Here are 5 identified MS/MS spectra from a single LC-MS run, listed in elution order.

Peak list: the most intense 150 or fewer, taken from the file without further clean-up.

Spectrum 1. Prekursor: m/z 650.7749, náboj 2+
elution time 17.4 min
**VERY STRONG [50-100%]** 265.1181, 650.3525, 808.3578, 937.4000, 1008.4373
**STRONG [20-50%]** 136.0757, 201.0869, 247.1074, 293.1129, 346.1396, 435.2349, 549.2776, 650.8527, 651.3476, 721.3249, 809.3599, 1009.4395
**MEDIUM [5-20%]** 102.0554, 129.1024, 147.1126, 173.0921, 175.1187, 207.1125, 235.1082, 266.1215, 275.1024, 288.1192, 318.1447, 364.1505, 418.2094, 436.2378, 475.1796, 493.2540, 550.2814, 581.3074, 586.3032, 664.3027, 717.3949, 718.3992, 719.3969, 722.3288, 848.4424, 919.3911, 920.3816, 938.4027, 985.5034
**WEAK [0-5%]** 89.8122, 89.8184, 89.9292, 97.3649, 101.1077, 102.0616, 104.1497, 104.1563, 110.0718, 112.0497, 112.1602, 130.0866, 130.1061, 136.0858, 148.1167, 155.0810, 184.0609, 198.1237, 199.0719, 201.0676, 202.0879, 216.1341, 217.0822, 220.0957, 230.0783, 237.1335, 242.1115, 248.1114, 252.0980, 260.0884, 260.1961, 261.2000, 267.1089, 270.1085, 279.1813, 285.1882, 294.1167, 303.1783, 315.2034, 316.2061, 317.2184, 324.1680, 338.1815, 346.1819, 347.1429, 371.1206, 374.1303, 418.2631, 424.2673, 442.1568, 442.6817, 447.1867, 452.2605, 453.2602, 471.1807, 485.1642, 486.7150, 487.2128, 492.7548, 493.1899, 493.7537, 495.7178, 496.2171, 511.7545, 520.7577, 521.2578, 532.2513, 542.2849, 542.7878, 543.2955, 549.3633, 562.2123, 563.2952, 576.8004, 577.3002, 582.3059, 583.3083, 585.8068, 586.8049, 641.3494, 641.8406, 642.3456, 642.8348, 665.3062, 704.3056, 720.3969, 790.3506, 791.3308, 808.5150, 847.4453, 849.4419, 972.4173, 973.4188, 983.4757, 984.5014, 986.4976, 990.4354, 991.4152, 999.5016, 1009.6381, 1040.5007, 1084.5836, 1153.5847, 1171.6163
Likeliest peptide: EYAESGDNPYR [99%]
Elemental formula: C55H77N15O22
Monoisotopic mass: 1299.5368 Da
Share of listed intensity explained: 66%
Backbone bonds with an ion: 9 of 10
Annotation: 175.1187 -> y1; 338.1815 -> y2; 435.2349 -> y3; 549.2776 -> y4; 664.3027 -> y5; 721.3249 -> y6; 808.3578 -> y7; 937.4000 -> y8; 1008.4373 -> y9; 293.1129 -> b2; 364.1505 -> b3; 493.1899 -> b4; 418.2094 -> y3-NH3; 532.2513 -> y4-NH3; 704.3056 -> y6-NH3; 790.3506 -> y7-H2O; 791.3308 -> y7-NH3; 919.3911 -> y8-H2O; 920.3816 -> y8-NH3; 990.4354 -> y9-H2O; 991.4152 -> y9-NH3; 495.7178 -> y9-H2O^2; 275.1024 -> b2-H2O; 346.1396 -> b3-H2O; 475.1796 -> b4-H2O; 562.2123 -> b5-H2O; 102.0554 -> a1; 265.1181 -> a2; 173.0921 -> internal AE-CO; 199.0719 -> internal ES-H2O; 201.0869 -> internal AE; 207.1125 -> internal YA-CO; 217.0822 -> internal ES; 230.0783 -> internal DN; 235.1082 -> internal YA; 260.0884 -> internal SGD; 270.1085 -> internal AES-H2O; 288.1192 -> internal AES; 374.1303 -> internal SGDN; 136.0757 -> immonium Y; 202.0879 -> internal AE 13C; 266.1215 -> a2 13C; 294.1167 -> b2 13C; 347.1429 -> b3-H2O 13C; 436.2378 -> y3 13C; 496.2171 -> y9-H2O^2 13C; 550.2814 -> y4 13C; 665.3062 -> y5 13C; 722.3288 -> y6 13C; 809.3599 -> y7 13C; 938.4027 -> y8 13C; 1009.4395 -> y9 13C
Looks chimeric with: KSVHEPMATGLK, charge 2, m/z 649.35; its peaks: 147.1126 -> y1; 216.1341 -> b2; 260.1961 -> y2; 315.2034 -> b3; 317.2184 -> y3; 418.2631 -> y4; 452.2605 -> b4; 581.3074 -> b5; 717.3949 -> y7

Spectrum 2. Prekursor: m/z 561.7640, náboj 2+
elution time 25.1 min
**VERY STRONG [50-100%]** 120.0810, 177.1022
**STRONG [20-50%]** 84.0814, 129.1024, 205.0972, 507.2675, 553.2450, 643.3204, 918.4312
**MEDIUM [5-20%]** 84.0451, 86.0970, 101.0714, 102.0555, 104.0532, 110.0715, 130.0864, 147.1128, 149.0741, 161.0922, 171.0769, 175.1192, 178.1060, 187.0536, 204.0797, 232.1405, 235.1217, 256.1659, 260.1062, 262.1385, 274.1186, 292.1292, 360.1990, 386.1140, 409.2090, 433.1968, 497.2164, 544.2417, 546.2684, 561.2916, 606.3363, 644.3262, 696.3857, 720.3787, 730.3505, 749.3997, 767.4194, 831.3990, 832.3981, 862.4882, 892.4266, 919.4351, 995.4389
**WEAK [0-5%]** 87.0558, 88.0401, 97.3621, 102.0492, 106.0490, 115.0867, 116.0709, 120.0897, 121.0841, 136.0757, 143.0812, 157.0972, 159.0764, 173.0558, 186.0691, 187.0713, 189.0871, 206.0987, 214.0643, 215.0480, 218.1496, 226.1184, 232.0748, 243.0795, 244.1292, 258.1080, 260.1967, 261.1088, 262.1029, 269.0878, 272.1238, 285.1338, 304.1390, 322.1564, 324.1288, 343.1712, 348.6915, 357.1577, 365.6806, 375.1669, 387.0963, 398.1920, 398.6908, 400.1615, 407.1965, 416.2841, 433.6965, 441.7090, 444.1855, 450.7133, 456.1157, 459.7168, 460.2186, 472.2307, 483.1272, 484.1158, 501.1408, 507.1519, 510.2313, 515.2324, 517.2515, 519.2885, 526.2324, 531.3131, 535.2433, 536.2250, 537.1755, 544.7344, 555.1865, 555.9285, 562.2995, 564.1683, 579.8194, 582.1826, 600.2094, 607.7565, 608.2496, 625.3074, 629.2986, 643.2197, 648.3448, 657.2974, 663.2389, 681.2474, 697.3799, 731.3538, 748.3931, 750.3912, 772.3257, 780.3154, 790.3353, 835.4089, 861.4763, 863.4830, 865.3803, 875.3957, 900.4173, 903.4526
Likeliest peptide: GFSTSPHFDK [99%]
Elemental formula: C51H71N13O16
Monoisotopic mass: 1121.5142 Da
Share of listed intensity explained: 52%
Backbone bonds with an ion: 8 of 9
Annotation: 147.1128 -> y1; 262.1385 -> y2; 409.2090 -> y3; 546.2684 -> y4; 643.3204 -> y5; 730.3505 -> y6; 365.6806 -> y6^2; 831.3990 -> y7; 918.4312 -> y8; 459.7168 -> y8^2; 205.0972 -> b2; 292.1292 -> b3; 129.1024 -> y1-H2O; 130.0864 -> y1-NH3; 244.1292 -> y2-H2O; 625.3074 -> y5-H2O; 407.1965 -> y7-H2O^2; 900.4173 -> y8-H2O; 450.7133 -> y8-H2O^2; 274.1186 -> b3-H2O; 375.1669 -> b4-H2O; 177.1022 -> a2; 161.0922 -> internal ST-CO; 171.0769 -> internal ST-H2O; 189.0871 -> internal ST; 285.1338 -> internal HF; 400.1615 -> internal HFD; 497.2164 -> internal PHFD; 84.0814 -> immonium K-NH3; 88.0401 -> immonium D; 110.0715 -> immonium H; 120.0810 -> immonium F; 121.0841 -> immonium F 13C; 178.1060 -> a2 13C; 206.0987 -> b2 13C; 460.2186 -> y8^2 13C; 644.3262 -> y5 13C; 731.3538 -> y6 13C; 832.3981 -> y7 13C; 919.4351 -> y8 13C

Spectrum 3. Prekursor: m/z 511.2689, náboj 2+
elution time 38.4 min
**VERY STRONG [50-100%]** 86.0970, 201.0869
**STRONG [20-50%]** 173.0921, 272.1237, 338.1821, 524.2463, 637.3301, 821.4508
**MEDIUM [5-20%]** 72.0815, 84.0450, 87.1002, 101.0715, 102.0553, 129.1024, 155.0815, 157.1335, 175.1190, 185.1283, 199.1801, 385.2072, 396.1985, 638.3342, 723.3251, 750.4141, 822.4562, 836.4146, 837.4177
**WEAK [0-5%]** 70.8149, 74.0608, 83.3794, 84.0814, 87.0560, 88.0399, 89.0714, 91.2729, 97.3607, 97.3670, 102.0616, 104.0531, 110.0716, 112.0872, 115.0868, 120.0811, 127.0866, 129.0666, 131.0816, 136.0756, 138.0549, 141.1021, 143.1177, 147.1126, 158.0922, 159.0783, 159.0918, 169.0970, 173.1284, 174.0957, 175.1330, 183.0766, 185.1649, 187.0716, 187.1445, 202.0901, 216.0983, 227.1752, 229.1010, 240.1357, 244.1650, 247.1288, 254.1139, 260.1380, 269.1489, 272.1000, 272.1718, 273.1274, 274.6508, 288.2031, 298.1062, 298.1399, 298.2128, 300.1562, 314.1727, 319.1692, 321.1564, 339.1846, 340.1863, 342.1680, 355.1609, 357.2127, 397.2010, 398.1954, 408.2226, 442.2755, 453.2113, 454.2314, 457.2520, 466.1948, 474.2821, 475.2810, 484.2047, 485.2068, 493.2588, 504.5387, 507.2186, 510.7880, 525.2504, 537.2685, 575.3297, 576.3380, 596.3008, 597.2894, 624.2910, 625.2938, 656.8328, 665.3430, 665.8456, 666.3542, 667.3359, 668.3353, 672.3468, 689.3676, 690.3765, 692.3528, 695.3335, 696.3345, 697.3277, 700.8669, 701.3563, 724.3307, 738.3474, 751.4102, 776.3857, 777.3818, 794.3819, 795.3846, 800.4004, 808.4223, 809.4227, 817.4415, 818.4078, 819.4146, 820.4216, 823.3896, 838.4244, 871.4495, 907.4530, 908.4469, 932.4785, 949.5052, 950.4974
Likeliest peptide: AEALIADYR [99%]
Elemental formula: C45H72N12O15
Monoisotopic mass: 1020.5240 Da
Share of listed intensity explained: 70%
Backbone bonds with an ion: 7 of 8
Annotation: 175.1190 -> y1; 338.1821 -> y2; 453.2113 -> y3; 524.2463 -> y4; 637.3301 -> y5; 319.1692 -> y5^2; 750.4141 -> y6; 821.4508 -> y7; 201.0869 -> b2; 272.1237 -> b3; 385.2072 -> b4; 158.0922 -> y1-NH3; 321.1564 -> y2-NH3; 507.2186 -> y4-NH3; 932.4785 -> y8-H2O; 183.0766 -> b2-H2O; 254.1139 -> b3-H2O; 173.0921 -> a2; 357.2127 -> a4; 157.1335 -> internal AL-CO; 185.1283 -> internal AL; 187.0716 -> internal AD; 199.1801 -> internal LI-CO; 227.1752 -> internal LI; 298.2128 -> internal ALI; 300.1562 -> internal IAD; 314.1727 -> internal EAL; 84.0450 -> immonium E-H2O; 86.0970 -> immonium L/I; 88.0399 -> immonium D; 102.0553 -> immonium E; 112.0872 -> immonium R-NH3; 136.0756 -> immonium Y; 87.1002 -> immonium L/I 13C; 174.0957 -> a2 13C; 202.0901 -> b2 13C; 273.1274 -> b3 13C; 339.1846 -> y2 13C; 340.1863 -> y2 13C2; 525.2504 -> y4 13C; 638.3342 -> y5 13C; 822.4562 -> y7 13C

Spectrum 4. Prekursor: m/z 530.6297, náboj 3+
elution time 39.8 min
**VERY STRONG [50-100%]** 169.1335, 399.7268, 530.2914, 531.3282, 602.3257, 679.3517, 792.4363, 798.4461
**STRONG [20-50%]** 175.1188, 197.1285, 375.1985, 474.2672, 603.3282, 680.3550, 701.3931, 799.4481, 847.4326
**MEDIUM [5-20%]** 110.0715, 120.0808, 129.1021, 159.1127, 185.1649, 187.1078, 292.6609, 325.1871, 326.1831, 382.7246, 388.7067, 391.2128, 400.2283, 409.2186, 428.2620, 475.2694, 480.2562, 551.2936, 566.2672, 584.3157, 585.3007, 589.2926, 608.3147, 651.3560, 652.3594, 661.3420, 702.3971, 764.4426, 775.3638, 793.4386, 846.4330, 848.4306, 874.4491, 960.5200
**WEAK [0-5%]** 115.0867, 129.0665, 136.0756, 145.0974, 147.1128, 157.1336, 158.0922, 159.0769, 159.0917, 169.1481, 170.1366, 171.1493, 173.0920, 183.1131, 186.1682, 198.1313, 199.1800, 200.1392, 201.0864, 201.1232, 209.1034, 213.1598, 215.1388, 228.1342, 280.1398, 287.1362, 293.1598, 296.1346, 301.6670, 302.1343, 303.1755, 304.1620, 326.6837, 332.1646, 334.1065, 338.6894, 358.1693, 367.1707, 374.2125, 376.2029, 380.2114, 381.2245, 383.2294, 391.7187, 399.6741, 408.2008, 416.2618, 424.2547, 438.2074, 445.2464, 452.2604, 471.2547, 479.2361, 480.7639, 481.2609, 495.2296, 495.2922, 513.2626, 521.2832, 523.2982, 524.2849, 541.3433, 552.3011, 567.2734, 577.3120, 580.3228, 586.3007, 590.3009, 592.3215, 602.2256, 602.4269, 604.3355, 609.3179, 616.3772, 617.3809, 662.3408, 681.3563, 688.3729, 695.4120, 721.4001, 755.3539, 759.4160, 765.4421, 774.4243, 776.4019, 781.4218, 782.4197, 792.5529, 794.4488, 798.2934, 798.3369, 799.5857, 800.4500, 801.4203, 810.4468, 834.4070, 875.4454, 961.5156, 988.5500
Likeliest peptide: ISAHAAGAIPVQVAER [99%]
Elemental formula: C69H116N22O21
Monoisotopic mass: 1588.8685 Da
Share of listed intensity explained: 70%
Backbone bonds with an ion: 13 of 15
Annotation: 175.1188 -> y1; 304.1620 -> y2; 375.1985 -> y3; 474.2672 -> y4; 602.3257 -> y5; 301.6670 -> y5^2; 701.3931 -> y6; 798.4461 -> y7; 399.7268 -> y7^2; 201.1232 -> b2; 409.2186 -> b4; 480.2562 -> b5; 551.2936 -> b6; 608.3147 -> b7; 679.3517 -> b8; 792.4363 -> b9; 445.2464 -> b10^2; 988.5500 -> b11; 158.0922 -> y1-NH3; 287.1362 -> y2-NH3; 358.1693 -> y3-NH3; 584.3157 -> y5-H2O; 585.3007 -> y5-NH3; 292.6609 -> y5-H2O^2; 781.4218 -> y7-NH3; 651.3560 -> y13-NH3^2; 183.1131 -> b2-H2O; 391.2128 -> b4-H2O; 661.3420 -> b8-H2O; 774.4243 -> b9-H2O; 381.2245 -> a4; 452.2604 -> a5; 523.2982 -> a6; 580.3228 -> a7; 764.4426 -> a9; 129.0665 -> internal AG; 159.0769 -> internal SA; 169.1335 -> internal PV-CO; 173.0920 -> internal AE-CO; 197.1285 -> internal PV; 200.1392 -> internal VQ-CO; 201.0864 -> internal AE; 209.1034 -> internal AH; 228.1342 -> internal VQ; 280.1398 -> internal AHA; 296.1346 -> internal SAH; 325.1871 -> internal PVQ; 367.1707 -> internal SAHA; 424.2547 -> internal PVQV; 495.2922 -> internal PVQVA; 110.0715 -> immonium H; 170.1366 -> internal PV-CO 13C; 198.1313 -> internal PV 13C; 293.1598 -> y5-H2O^2 13C; 376.2029 -> y3 13C; 400.2283 -> y7^2 13C; 475.2694 -> y4 13C; 481.2609 -> b5 13C; 552.3011 -> b6 13C; 586.3007 -> y5-NH3 13C; 603.3282 -> y5 13C; 604.3355 -> y5 13C2; 609.3179 -> b7 13C; 662.3408 -> b8-H2O 13C; 680.3550 -> b8 13C; 681.3563 -> b8 13C2; 702.3971 -> y6 13C; 765.4421 -> a9 13C; 782.4197 -> y7-NH3 13C; 793.4386 -> b9 13C; 794.4488 -> b9 13C2; 799.4481 -> y7 13C; 800.4500 -> y7 13C2

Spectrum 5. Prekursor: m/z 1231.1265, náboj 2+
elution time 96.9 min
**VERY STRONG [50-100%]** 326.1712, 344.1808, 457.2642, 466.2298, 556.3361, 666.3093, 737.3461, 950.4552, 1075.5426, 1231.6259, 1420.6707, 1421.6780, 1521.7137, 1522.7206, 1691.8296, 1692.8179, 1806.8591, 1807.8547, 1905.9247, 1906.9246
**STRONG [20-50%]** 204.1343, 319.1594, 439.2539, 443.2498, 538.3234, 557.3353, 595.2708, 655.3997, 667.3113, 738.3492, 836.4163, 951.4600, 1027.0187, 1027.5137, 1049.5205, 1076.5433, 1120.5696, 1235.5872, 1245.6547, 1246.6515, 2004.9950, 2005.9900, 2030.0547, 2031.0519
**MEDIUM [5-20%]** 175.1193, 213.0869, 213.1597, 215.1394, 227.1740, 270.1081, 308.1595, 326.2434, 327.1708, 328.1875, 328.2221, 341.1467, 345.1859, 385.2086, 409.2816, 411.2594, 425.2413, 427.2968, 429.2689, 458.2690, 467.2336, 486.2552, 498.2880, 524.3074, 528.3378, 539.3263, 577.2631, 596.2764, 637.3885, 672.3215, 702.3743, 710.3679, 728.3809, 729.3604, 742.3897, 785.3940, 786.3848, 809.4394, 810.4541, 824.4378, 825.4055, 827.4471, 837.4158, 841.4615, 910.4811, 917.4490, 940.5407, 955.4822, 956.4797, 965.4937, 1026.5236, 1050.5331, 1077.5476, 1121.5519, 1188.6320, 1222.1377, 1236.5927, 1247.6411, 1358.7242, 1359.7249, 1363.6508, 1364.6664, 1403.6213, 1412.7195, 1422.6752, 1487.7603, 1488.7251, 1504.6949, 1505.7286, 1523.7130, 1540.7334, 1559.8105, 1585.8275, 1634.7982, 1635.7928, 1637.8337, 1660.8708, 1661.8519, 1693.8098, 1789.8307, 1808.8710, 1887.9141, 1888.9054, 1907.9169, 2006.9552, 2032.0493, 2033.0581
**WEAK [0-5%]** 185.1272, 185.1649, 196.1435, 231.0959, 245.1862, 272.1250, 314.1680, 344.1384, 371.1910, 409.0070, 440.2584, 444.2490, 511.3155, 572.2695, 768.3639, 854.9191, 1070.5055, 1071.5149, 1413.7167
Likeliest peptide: ETLLVVDGLTGQDAVNVAAEFDGK [99%]
Elemental formula: C107H173N27O39
Monoisotopic mass: 2460.2384 Da
Share of listed intensity explained: 71%
Backbone bonds with an ion: 21 of 23
Annotation: 204.1343 -> y2; 319.1594 -> y3; 466.2298 -> y4; 595.2708 -> y5; 666.3093 -> y6; 737.3461 -> y7; 836.4163 -> y8; 950.4552 -> y9; 1049.5205 -> y10; 1120.5696 -> y11; 1235.5872 -> y12; 1363.6508 -> y13; 1420.6707 -> y14; 1521.7137 -> y15; 1634.7982 -> y16; 1691.8296 -> y17; 1806.8591 -> y18; 1905.9247 -> y19; 2004.9950 -> y20; 231.0959 -> b2; 344.1808 -> b3; 457.2642 -> b4; 556.3361 -> b5; 655.3997 -> b6; 827.4471 -> b8; 940.5407 -> b9; 1412.7195 -> b14; 577.2631 -> y5-H2O; 1403.6213 -> y14-NH3; 1504.6949 -> y15-NH3; 1789.8307 -> y18-NH3; 1887.9141 -> y19-H2O; 1888.9054 -> y19-NH3; 213.0869 -> b2-H2O; 326.1712 -> b3-H2O; 439.2539 -> b4-H2O; 538.3234 -> b5-H2O; 637.3885 -> b6-H2O; 809.4394 -> b8-H2O; 429.2689 -> a4; 528.3378 -> a5; 1222.1377 -> p-H2O^2; 185.1649 -> internal LV-CO; 213.1597 -> internal LV; 215.1394 -> internal TL; 227.1740 -> internal LL; 272.1250 -> internal VDG; 326.2434 -> internal LLV; 328.2221 -> internal TLL; 371.1910 -> internal VVDG; 385.2086 -> internal VDGL; 345.1859 -> b3 13C; 440.2584 -> b4-H2O 13C; 458.2690 -> b4 13C; 467.2336 -> y4 13C; 539.3263 -> b5-H2O 13C; 557.3353 -> b5 13C; 596.2764 -> y5 13C; 667.3113 -> y6 13C; 738.3492 -> y7 13C; 837.4158 -> y8 13C; 951.4600 -> y9 13C; 1050.5331 -> y10 13C; 1236.5927 -> y12 13C; 1413.7167 -> b14 13C; 1421.6780 -> y14 13C; 1422.6752 -> y14 13C2; 1522.7206 -> y15 13C; 1523.7130 -> y15 13C2; 1635.7928 -> y16 13C; 1807.8547 -> y18 13C; 1808.8710 -> y18 13C2; 1906.9246 -> y19 13C; 1907.9169 -> y19 13C2; 2005.9900 -> y20 13C

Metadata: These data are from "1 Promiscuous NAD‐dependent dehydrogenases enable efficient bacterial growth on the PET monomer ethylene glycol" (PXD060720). Material from Paracoccus denitrificans SD1 was analysed. The sample: material: cells. Digestion was done with trypsin. Tandem mass spectra were obtained on Orbitrap Exploris 480 by means of HCD fragmentation.